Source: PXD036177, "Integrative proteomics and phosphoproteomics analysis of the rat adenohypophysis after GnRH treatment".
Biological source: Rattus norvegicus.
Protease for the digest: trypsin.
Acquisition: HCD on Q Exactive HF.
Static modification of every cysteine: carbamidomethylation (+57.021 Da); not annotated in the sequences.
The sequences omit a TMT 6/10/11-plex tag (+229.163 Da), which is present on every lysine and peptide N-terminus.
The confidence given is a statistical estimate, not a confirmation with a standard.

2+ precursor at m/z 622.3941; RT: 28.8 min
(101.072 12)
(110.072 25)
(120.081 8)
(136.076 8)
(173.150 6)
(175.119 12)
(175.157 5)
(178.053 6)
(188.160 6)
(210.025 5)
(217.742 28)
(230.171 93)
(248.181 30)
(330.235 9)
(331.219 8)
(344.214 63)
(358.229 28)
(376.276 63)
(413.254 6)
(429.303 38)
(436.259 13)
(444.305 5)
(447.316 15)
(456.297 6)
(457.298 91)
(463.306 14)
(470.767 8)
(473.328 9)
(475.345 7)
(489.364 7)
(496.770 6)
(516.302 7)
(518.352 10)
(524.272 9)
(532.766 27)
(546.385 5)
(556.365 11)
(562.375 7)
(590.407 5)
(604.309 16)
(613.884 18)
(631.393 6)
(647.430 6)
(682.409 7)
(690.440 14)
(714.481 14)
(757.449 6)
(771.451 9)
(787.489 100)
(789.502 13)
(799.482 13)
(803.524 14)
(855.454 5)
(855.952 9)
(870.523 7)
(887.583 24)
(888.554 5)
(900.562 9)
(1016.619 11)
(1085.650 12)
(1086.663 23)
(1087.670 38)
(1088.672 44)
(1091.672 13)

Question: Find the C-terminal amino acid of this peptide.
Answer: Lysine [K].

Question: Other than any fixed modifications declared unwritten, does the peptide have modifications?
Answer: The answer is no.

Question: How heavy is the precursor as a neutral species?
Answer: Neutral mass: 1242.774 Da; formula: (m/z − 1.00728) × 2.

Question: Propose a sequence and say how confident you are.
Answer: {"NIPQVSK": 0.99}

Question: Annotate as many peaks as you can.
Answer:
376.276  y1+
463.306  y2+
562.375  y3+
690.440  y4+
787.489  y5+
344.214  b1+
457.298  b2+
682.409  b4+
429.303  a2+
613.884  prec-NH3++
101.072  Imm-Q
230.171  intact tag

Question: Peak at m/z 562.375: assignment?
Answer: Peak m/z 562.375 -> y3+: the last 3 residues (VSK), charge 1+.

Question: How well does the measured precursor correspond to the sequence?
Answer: Calculated m/z: 622.3924; error: +2.8 ppm.

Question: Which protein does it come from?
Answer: ArfGAP with dual PH domains 1 (Adap1, A0A8I5ZRW6), residues 100 to 106; the same sequence is also encoded elsewhere (other genes: 1).